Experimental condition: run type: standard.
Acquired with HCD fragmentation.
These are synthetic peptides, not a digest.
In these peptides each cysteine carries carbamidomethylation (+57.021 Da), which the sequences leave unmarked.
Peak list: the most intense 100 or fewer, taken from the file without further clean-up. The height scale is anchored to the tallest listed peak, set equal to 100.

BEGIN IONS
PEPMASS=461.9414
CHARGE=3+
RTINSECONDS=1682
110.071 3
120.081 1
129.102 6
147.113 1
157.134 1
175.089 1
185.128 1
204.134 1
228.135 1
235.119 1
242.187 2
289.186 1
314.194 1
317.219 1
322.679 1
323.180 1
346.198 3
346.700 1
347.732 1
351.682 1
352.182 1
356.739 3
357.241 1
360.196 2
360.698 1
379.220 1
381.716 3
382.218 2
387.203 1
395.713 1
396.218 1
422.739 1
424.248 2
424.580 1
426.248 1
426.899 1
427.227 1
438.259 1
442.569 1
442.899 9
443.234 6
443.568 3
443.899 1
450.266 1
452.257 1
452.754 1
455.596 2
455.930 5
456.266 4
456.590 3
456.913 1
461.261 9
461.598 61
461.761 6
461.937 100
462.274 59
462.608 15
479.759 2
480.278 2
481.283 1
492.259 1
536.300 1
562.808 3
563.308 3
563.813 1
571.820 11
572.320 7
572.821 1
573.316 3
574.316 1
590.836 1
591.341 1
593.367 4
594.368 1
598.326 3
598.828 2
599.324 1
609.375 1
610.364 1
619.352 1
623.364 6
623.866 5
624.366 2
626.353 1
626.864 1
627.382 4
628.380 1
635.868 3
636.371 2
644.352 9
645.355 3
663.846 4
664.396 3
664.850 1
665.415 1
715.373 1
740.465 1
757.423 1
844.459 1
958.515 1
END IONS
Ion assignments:
147.113: y1
289.186: y3
426.248: y4
573.316: y5
644.352: y6
322.679: y6(2+)
379.220: y7(2+)
844.459: y8
422.739: y8(2+)
958.515: y9
479.759: y9(2+)
536.300: y10(2+)
571.820: y11(2+)
635.868: y12(2+)
424.248: y12(3+)
242.187: b2
627.382: b6
314.194: b6(2+)
740.465: b7
619.352: b12(2+)
129.102: y1-18
562.808: y11-18(2+)
626.864: y12-18(2+)
609.375: b6-18
610.364: b6-17
157.134: internal-AI-28
185.128: internal-AI
228.135: internal-IN
110.071: imm H
120.081: imm F
323.180: y6(2+)+i
424.580: y12(3+)+i
563.308: y11-18(2+)+i
563.813: y11-18(2+)+2i
572.320: y11(2+)+i
572.821: y11(2+)+2i
574.316: y5+i
628.380: b6+i
636.371: y12(2+)+i
645.355: y6+i
Best match: LKAINSIAFHAAK
ID confidence: very high
Mods: none
Error: -0.8 ppm
Matched intensity: 19%
Cleavages seen: 11 of 12
Order not fixed by the main ion series: none